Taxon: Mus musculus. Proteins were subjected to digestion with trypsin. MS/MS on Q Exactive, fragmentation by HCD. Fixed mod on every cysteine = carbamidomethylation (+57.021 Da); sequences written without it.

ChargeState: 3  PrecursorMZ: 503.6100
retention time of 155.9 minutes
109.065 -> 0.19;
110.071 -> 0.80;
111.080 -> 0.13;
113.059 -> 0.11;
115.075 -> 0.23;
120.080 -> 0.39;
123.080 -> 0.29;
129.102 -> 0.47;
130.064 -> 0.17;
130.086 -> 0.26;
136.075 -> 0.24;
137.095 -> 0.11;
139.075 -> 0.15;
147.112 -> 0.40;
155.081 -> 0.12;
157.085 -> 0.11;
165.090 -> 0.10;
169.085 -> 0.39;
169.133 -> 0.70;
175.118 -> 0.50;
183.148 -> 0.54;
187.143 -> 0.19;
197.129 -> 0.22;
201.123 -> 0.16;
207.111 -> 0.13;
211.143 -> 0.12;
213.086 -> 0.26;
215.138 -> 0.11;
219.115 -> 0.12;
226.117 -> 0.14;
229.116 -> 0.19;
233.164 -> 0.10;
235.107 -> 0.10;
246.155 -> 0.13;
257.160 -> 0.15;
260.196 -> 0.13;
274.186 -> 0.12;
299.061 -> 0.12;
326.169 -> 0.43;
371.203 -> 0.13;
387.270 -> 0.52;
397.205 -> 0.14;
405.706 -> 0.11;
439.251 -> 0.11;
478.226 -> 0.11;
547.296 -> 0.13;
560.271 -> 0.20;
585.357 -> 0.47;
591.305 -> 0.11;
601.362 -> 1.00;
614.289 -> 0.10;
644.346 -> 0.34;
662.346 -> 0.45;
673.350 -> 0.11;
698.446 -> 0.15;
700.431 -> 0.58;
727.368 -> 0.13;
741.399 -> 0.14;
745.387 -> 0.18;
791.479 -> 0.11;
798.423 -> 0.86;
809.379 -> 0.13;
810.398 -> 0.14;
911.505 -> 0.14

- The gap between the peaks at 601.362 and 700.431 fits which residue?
  Difference 99.069, in line with valine (V) (residue mass 99.068).

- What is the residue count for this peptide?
  The peptide has 13 residues.

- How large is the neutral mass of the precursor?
  1507.808 Da, where the mass equals 3 times (m/z − 1.00728).

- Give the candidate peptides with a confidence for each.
  #1 DKSFLAM[Oxidation]VVDIVR: 99%

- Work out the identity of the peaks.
  175.118 [y(1)] | 274.186 [y(2)] | 387.270 [y(3)] | 601.362 [y(5)] | 700.431 [y(6)] | 478.226 [b(4)] | 591.305 [b(5)] | 662.346 [b(6)] | 809.379 [b(7)] | 257.160 [y(2)-NH3] | 226.117 [b(2)-H2O] | 745.387 [b(7)-CH4SO] | 120.080 [imm F]